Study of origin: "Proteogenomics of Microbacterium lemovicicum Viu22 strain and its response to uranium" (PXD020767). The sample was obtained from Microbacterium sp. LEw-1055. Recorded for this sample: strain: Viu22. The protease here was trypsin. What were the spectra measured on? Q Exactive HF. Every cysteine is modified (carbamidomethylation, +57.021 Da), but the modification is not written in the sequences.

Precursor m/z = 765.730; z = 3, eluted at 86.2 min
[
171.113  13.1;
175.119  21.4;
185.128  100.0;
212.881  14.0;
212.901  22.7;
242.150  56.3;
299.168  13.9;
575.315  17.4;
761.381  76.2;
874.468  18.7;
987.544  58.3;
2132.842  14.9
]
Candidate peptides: {"ALLQAMNNSDHLLLGEAEISR": "good, 90%"}
Chemical formula: C97H163N29O33S
Cleavages seen: 6 of 20
Neutral mass: 2294.168 Da
Order taken from the database: A1-L2, L3-L12, G15-E16, A17-S20
Annotation: 171.113 int LG, 175.119 y1, 185.128 b2, 242.150 int LQ, 575.315 y5, 761.381 y7, 874.468 y8, 987.544 y9